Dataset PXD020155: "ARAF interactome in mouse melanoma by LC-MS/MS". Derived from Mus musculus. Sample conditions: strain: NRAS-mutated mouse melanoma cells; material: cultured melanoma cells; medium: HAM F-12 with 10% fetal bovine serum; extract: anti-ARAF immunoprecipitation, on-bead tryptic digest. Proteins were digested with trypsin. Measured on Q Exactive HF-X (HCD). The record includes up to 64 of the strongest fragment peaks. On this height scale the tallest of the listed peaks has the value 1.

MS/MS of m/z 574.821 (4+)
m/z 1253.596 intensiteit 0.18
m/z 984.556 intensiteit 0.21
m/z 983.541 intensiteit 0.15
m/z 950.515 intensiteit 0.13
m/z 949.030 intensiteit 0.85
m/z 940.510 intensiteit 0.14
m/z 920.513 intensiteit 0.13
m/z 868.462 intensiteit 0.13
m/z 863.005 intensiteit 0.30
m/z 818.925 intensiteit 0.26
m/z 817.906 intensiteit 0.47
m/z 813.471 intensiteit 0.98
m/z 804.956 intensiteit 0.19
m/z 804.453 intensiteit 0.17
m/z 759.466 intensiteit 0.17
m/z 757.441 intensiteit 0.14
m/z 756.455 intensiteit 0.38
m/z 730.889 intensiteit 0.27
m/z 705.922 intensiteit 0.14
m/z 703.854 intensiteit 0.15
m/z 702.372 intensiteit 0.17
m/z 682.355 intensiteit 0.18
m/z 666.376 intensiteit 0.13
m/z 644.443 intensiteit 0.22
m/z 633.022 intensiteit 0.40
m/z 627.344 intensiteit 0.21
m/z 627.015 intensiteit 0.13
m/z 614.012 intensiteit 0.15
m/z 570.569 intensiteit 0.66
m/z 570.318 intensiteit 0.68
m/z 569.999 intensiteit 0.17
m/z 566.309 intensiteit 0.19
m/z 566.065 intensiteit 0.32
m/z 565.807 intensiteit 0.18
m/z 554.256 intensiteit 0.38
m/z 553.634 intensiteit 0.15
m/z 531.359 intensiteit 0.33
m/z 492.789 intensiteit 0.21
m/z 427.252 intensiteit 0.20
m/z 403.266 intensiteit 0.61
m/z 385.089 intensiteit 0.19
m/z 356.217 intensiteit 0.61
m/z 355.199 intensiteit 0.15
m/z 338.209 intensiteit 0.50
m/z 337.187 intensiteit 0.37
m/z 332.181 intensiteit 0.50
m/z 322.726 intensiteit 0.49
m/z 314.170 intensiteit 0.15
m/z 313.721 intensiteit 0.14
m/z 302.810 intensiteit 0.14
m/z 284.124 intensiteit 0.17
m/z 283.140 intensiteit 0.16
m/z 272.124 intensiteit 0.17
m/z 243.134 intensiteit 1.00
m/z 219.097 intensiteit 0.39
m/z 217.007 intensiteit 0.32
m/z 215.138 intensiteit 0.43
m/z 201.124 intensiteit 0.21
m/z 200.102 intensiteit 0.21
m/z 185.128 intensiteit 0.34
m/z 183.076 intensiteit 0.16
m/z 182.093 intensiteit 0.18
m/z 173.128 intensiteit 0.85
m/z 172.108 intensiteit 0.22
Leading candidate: QATVGDVNTDRPGLLDLKGKAK - almost certain
Modified residues: none | Formula: C98H170N30O33 | Calculated monoisotopic mass: 2295.2547 Da | Protein: Acyl-CoA-binding protein (Dbi, P31786) | Residues: 34-55 | Observed mass: 2295.255 Da | Residues the ladder does not order: Q1-A2, T3-V4, D10-L15, G19-K22
Ion assignments: y4 = 403.27; y5 = 531.36; y6 = 644.44; y6++ = 322.73; y7 = 759.47; y13++ = 705.92; y14++ = 756.46; y15++ = 813.47; y16++ = 863.01; y17++ = 920.51; y17+++ = 614.01; y18++ = 949.03; y18+++ = 633.02; b2 = 200.10; y2-NH3 = 201.12; y15-H2O++ = 804.45; y15-NH3++ = 804.96; y18-NH3++ = 940.51; b2-H2O = 182.09; b2-NH3 = 183.08; b3-H2O = 283.14; b3-NH3 = 284.12; b6-H2O = 554.26; b14-H2O++ = 703.85; b16-H2O++ = 817.91; a2 = 172.11; p-H2O++++ = 570.32; p-NH3++++ = 570.57; internal-VGD = 272.12